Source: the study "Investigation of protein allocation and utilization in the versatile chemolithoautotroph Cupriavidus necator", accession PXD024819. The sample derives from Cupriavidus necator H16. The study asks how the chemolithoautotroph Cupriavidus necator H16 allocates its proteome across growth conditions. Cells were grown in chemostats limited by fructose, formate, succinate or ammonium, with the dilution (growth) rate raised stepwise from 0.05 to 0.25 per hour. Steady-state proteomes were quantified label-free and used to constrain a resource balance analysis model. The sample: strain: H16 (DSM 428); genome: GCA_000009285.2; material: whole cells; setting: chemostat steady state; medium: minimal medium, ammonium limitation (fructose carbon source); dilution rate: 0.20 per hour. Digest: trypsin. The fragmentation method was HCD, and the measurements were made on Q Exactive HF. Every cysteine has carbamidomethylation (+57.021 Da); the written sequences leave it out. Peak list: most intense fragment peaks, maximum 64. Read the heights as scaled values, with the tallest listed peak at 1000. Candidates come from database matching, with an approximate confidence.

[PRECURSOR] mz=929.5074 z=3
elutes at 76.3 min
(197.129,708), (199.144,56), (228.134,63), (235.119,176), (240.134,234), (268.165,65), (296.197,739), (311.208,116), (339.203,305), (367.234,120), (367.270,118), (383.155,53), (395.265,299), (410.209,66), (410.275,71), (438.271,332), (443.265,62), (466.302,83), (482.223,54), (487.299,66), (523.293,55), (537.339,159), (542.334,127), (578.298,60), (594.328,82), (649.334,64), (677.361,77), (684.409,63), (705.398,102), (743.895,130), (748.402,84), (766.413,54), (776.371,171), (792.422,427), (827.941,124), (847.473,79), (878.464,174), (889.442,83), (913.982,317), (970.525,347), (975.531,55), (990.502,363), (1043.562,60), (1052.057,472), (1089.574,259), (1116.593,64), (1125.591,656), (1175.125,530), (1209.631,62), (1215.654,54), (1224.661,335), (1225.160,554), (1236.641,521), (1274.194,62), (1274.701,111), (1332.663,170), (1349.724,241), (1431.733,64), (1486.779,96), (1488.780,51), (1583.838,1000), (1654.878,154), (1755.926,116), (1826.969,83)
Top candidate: AAPVVVFYLATAPHLFVTICEQLAR
How sure: 0.99
Modified residues: only the fixed ones; Theoretical neutral mass: 2785.4989 Da; Backbone bonds with an ion: 17 of 24; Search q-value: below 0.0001; Protein's organism: Cupriavidus necator; Observed mass: 2785.500 Da
Assigned peaks: 1583.838 = y13, 296.197 = internal PVV, 197.129 = internal PV, 1125.591 = y19++, 1225.160 = y21++ isotope, 1175.125 = y20++, 1236.641 = y10, 1052.057 = y18++, 792.422 = y13++, 990.502 = y8, 970.525 = y17++, 1224.661 = y21++, 438.271 = b5, 913.982 = y16++, 339.203 = b4, 395.265 = internal PVVV, 1089.574 = y9, 1349.724 = y11, 240.134 = b3, 235.119 = internal PH, 878.464 = y15++, 776.371 = y6, 537.339 = b6, 1654.878 = y14, 743.895 = y12++, 542.334 = internal PVVVF, 827.941 = y14++, 367.234 = internal APVV, 1755.926 = y15, 311.208 = a4, 1274.701 = y22++ isotope, 705.398 = internal PVVVFY, 1486.779 = y12, 1826.969 = y16, 847.473 = b8, 410.275 = a5, 410.209 = internal VFY, 487.299 = y4, 268.165 = internal APV, 1116.593 = y19-H2O++, 684.409 = b7, 1274.194 = y22++, 199.144 = internal VV, 523.293 = internal VFYL, 1215.654 = y21-H2O++